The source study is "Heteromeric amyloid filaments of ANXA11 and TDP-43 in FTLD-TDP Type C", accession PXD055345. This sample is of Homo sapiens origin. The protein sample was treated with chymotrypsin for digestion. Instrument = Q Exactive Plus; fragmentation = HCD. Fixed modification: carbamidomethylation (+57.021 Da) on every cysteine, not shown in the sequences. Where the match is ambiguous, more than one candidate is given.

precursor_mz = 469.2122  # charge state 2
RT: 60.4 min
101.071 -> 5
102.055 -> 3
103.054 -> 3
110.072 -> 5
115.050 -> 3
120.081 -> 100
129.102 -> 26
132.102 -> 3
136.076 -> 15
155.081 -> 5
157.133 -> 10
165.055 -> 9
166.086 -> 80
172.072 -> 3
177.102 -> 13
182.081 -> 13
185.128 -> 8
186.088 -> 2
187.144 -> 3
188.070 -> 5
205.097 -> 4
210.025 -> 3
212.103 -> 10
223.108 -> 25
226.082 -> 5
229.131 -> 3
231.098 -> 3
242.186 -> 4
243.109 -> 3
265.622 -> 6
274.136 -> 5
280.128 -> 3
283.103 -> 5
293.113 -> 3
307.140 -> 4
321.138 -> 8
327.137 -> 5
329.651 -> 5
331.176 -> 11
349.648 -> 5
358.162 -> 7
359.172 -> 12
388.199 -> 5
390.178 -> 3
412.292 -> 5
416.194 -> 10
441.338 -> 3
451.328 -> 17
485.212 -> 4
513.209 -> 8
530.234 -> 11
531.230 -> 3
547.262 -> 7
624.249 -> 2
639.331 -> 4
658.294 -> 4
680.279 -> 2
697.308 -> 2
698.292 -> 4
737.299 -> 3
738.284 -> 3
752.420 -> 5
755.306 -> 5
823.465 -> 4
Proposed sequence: PGGFGNQGGF
Match confidence: 0.99
Monoisotopic mass: 936.4090 Da
Share of listed intensity explained: 57%
Protein match: TAR DNA-binding protein 43 (TARDBP, Q13148)
Residues: 280-289
Organism: Homo sapiens
Measured neutral mass: 936.410 Da
Termini: one end was not made by the enzyme
Order not shown by the fragments: P1-G2
What each peak is:
  120.081 Imm-F
  166.086 y(1)
  223.108 y(2)
  359.172 b(4)
  530.234 b(6)
  331.176 a(4)
  416.194 b(5)
  212.103 b(3)
  513.209 b(6)-NH3
  101.071 Imm-Q
  155.081 b(2)
  755.306 b(9)-NH3
  388.199 a(5)
  205.097 y(2)-H2O
  658.294 b(7)
  698.292 b(8)-NH3
  172.072 internal GN
  280.128 y(3)
  115.050 internal GG
  390.178 y(4)-H2O
  243.109 internal NQ
  697.308 b(8)-H2O
  186.088 internal QG